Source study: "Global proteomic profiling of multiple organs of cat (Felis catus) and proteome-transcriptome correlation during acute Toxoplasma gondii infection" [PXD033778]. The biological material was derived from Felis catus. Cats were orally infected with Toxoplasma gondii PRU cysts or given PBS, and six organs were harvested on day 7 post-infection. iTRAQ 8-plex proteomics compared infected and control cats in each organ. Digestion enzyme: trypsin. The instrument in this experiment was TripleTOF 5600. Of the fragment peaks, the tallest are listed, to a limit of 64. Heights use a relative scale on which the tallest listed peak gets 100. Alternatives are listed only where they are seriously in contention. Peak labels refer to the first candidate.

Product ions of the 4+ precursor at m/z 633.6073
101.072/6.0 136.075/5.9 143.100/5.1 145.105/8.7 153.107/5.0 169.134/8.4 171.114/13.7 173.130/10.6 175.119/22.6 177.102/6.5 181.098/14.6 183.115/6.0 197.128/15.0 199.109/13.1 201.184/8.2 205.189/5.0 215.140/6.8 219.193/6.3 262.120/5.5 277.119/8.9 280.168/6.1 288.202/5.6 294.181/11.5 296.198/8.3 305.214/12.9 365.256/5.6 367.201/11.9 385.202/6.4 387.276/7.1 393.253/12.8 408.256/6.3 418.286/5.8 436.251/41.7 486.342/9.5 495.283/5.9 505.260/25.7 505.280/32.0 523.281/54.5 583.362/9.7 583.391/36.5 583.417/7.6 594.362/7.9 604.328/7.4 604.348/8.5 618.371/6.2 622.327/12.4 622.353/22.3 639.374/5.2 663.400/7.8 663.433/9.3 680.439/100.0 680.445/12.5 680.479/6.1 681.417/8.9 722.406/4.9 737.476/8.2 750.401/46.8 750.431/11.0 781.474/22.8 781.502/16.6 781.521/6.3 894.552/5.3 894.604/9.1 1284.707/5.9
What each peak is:
- 175.119: y1 +R
- 288.202: y2 +L
- 387.276: y3 +V
- 486.342: y4 +V
- 583.391: y5 +P
- 680.445: y6 +P
- 781.502: y7 +T
- 1284.707: y12
- 436.251: b1 +[+304.2054]-M
- 523.281: b2 +S
- 622.353: b3 +V
- 750.401: b4 +Q
- 505.280: b2-H2O
- 604.348: b3-H2O
- 408.256: a1
- 495.283: a2
- 594.362: a3
- 262.120: int GGF
- 294.181: int PPV
- 296.198: int PVV
- 305.214: whole tag
Proposed sequence: [+304.2054]-MSVQPTVSLGGFEITPPVVLR
Confidence in the match: 0.99
Elemental formula: C108[13C]7H191N28[15N]O32S; Mass error: -5.3 ppm; Bond coverage: 12 of 20; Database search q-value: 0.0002; From protein: Nucleophosmin (NPM1, A0ABI7YET5); Species: Felis catus